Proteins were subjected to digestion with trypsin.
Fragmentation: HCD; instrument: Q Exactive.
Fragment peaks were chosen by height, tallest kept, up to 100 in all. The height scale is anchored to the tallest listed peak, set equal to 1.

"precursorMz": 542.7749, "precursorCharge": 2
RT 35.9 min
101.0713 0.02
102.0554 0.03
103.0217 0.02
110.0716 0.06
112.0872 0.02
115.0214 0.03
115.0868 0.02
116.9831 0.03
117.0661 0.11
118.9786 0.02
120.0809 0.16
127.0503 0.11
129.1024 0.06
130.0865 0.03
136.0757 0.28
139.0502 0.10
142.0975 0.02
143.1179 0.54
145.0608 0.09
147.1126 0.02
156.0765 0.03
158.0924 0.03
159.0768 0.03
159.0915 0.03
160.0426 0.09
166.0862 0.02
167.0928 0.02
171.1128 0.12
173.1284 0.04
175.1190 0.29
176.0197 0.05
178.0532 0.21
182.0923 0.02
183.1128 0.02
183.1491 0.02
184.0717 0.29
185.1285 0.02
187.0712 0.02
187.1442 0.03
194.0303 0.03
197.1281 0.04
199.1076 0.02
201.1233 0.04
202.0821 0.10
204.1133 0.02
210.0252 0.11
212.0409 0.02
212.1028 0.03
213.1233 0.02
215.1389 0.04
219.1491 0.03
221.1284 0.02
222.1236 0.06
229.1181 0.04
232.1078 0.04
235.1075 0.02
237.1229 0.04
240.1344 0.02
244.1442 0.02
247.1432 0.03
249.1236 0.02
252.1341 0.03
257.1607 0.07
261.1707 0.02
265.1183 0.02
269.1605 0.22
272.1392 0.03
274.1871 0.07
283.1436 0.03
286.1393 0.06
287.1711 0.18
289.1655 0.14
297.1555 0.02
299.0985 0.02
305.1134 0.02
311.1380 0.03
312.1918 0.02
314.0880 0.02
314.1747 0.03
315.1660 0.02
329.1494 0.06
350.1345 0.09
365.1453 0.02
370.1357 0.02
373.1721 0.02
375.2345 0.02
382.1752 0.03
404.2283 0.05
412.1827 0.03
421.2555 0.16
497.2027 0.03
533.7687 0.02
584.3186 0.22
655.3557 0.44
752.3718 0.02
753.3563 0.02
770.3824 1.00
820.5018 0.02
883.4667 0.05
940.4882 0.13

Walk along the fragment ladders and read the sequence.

Precursor: m/z 542.7749; charge: 2+; neutral mass: 1083.535 Da.

Start at 19.018 (water plus a proton) and follow the y series from the C-terminus:
y1 175.1190: +156.1012 = R
y2 274.1871: +99.0681 = V
y3 421.2555: +147.0684 = F
y4 584.3186: +163.0631 = Y
y5 655.3557: +71.0371 = A
y6 770.3824: +115.0267 = D
y7 883.4667: +113.0843 = L/I
y8 940.4882: +57.0215 = G
From the last y ion to the whole peptide (MH+): 144.05 = a gap (could be G + S, in either order)

Here is the b series, read from the N-terminus and starting from a proton (1.007):
b2 145.0608: +144.0535 = a gap (could be G + S, in either order)
b3 202.0821: +57.0213 = G
b4 315.1660: +113.0839 = L/I

Sequence with mass gaps: <gap 144.0535>GLDAYFVR. Read L as L or I.

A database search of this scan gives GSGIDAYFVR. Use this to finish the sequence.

Gap 144.0535 -> GS (144.053)
Its calculated mass is 1083.535 Da, and the precursor gives 1083.535.

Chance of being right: 99%
Peak assignments:
175.1190  y_1
274.1871  y_2
421.2555  y_3
584.3186  y_4
655.3557  y_5
770.3824  y_6
883.4667  y_7
940.4882  y_8
145.0608  b_2
202.0821  b_3
315.1660  b_4
158.0924  y_1-NH3
257.1607  y_2-NH3
404.2283  y_3-NH3
752.3718  y_6-H2O
753.3563  y_6-NH3
127.0503  b_2-H2O
184.0717  b_3-H2O
297.1555  b_4-H2O
412.1827  b_5-H2O
117.0661  a_2
287.1711  a_4
533.7687  precursor-H2O++
143.1179  int(GI-CO)
159.0768  int(DA-CO)
171.1128  int(GI)
187.0712  int(DA)
201.1233  int(ID-CO)
219.1491  int(FV-CO)
229.1181  int(ID)
235.1075  int(AY)
247.1432  int(FV)
283.1436  int(YF-CO)
286.1393  int(GID)
311.1380  int(YF)
350.1345  int(DAY)
373.1721  int(SGID)
382.1752  int(AYF)
497.2027  int(DAYF)
112.0872  immonium R-NH3
120.0809  immonium F
136.0757  immonium Y